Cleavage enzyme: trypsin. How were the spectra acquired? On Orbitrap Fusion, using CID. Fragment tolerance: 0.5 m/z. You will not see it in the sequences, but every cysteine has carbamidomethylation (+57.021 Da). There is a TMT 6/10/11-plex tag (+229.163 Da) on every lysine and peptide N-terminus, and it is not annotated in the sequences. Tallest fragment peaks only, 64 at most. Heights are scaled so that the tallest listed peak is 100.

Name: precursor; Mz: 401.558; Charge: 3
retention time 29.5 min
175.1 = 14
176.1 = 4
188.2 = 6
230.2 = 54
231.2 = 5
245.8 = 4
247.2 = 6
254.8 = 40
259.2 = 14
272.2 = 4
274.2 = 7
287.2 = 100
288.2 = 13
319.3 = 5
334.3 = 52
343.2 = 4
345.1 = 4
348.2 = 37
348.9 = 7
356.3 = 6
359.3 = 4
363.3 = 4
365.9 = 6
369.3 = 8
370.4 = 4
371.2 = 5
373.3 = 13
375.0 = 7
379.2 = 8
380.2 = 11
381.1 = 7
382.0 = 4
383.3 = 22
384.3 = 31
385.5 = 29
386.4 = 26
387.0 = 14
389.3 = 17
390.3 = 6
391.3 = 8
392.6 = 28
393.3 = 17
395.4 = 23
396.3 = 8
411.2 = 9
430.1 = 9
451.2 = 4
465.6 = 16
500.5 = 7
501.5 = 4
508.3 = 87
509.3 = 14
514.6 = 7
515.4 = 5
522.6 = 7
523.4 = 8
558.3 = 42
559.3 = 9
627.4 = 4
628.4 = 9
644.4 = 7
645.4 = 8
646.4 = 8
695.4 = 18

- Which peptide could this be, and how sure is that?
  SPSGHPHVR (confident)

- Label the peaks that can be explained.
  175.1,y1
254.8,y4^2
274.2,y2
348.2,b5^2
395.4,y7^2
411.2,y3
465.6,b7^2
508.3,y4
509.3,y4 isotope
558.3,b4
559.3,b4 isotope
645.4,y5
695.4,b5

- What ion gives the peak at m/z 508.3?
  Ion: y4. m/z: 508.3. Corresponds to the last 4 residues (PHVR), charge 1+.

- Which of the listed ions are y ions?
  y1, y2, y3, y4, y5 and y7.

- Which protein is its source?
  Palladin (PALLD, Q8WX93), residues 1104 to 1112.